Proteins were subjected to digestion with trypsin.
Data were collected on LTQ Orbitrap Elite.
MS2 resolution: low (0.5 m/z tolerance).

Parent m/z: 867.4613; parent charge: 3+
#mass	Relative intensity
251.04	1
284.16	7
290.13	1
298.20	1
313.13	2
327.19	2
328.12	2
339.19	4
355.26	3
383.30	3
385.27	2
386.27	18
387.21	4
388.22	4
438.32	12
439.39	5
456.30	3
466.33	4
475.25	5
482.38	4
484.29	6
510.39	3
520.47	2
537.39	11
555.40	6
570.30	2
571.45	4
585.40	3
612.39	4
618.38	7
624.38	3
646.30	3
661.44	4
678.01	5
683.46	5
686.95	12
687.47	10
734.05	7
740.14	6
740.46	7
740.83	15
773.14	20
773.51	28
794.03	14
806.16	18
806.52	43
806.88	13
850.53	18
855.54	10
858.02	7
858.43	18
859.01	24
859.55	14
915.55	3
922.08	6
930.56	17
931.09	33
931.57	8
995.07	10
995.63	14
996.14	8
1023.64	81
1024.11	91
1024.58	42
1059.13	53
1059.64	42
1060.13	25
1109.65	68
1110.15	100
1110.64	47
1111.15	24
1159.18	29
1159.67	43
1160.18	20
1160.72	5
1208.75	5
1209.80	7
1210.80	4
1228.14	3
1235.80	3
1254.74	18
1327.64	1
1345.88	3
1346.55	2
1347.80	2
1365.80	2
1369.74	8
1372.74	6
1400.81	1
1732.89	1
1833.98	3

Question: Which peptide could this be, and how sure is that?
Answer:
- ALVVTAGEEGSTIHTQGEHIAIPAAK (confidence 0.99)

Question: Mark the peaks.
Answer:
mz,ion
284.16,b3
355.26,a4
383.30,b4
386.27,y4
387.21,y4 isotope
456.30,a5
466.33,b5-H2O
475.25,y9 2+
482.38,y5-NH3
484.29,b5
537.39,b6-H2O
555.40,b6
570.30,y6
612.39,b7
618.38,y12 2+
686.95,y13 2+
773.51,y23 3+
794.03,y15 2+
806.52,y24 3+
930.56,y18 2+
995.07,y19 2+
1023.64,y20 2+
1059.13,y21 2+
1109.65,y22 2+
1159.18,y23 2+
1208.75,y24 2+
1235.80,y12
1365.80,b14
1372.74,y13

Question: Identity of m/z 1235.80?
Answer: Identity of m/z 1235.80: y12 - the last 12 residues (TQGEHIAIPAAK), charge 1+.

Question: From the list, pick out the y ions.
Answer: y4, y6, y9, y12, y13, y15, y18, y19, y20, y21, y22, y23 and y24.

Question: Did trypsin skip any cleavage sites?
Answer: None present.

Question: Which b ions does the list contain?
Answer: b3, b4, b5, b6, b7 and b14.